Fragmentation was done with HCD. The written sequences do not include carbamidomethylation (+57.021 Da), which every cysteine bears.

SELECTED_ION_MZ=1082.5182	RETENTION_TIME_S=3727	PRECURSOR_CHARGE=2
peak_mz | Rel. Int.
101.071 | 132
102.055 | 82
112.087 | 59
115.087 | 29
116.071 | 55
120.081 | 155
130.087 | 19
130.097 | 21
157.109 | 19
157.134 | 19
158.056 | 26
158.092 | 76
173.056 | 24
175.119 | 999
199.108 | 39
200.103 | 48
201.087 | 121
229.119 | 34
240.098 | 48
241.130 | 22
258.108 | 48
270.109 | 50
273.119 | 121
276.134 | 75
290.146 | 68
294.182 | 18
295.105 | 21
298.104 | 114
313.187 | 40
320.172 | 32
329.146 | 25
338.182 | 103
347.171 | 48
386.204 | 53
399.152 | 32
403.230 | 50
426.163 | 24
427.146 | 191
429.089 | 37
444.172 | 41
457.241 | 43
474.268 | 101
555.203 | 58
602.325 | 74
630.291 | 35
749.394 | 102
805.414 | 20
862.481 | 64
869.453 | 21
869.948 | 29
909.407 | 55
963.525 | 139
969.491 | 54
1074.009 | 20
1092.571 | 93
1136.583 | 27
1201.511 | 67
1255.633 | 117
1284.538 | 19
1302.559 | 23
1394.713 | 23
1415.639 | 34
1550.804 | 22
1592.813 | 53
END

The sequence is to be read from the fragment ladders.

At charge 2+, a precursor m/z of 1082.5182 gives a neutral mass of 2163.022 Da.

The y ions, taken from the C-terminus, build up from water plus a proton (19.018):
y1 175.119: +156.101 = R
y2 290.146: +115.027 = D
y3 403.230: +113.084 = L/I
y4 474.268: +71.038 = A
y5 602.325: +128.057 = Q
y6 749.394: +147.069 = F
y7 862.481: +113.087 = L/I
y8 963.525: +101.044 = T
y9 1092.571: +129.046 = E
y10 1255.633: +163.062 = Y
Between the last y ion and the whole peptide (MH+): 908.40 = residues not identified by this step

b series, reading in from the N-terminus, initial value a proton (1.007):
b(n) 298.104: +297.097 = a gap that may be C(+57.02) + H (this step gives no order)
b(n) 427.146: +129.042 = E
b(n) 555.203: +128.057 = Q
b(n) 909.407: +354.204 = residues not identified by this step
b(n) 1201.511: +292.104 = a gap that may be E + Y (this step gives no order)
b(n) 1302.559: +101.048 = T
b(n) 1415.639: +113.080 = L/I

That gives {297.097}EQ{354.204}YETLFQALDR; these steps do not settle the rest. I and L are not distinguished.

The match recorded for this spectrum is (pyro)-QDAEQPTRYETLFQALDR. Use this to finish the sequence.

297.097 Da is (pyro)-QDA, whose residues add up to 297.096.
354.204 Da is PTR, whose residues add up to 354.202.
Peptide mass: 2163.023 Da (calculated).

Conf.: 0.99
Fragment matches:
175.119,y1
427.146,b4
120.081,Imm-F
963.525,y8
101.071,Imm-Q
273.119,y2-NH3
201.087,AE internal
1255.633,y10
298.104,b3
749.394,y6
474.268,y4
1092.571,y9
102.055,Imm-E
158.092,y1-NH3
276.134,FQ internal
602.325,y5
290.146,y2
1201.511,b10
862.481,y7
112.087,Imm-R-NH3
555.203,b5
909.407,b8
969.491,y16^2
386.204,y3-NH3
1592.813,y13-NH3
270.109,a3
403.230,y3
258.108,EQ internal
240.098,EQ-H2O internal
200.103,QA internal
347.171,FQA internal
457.241,y4-NH3
444.172,DAEQ internal
313.187,QAL internal
199.108,PT internal
229.119,LD internal
1415.639,b12
320.172,RY internal
399.152,a4
869.948,y14^2+i
329.146,AEQ internal
1394.713,y11-NH3
1302.559,b11
869.453,y14^2
1074.009,prec-NH3^2
805.414,y13^2
157.109,y1-H2O
1284.538,b11-H2O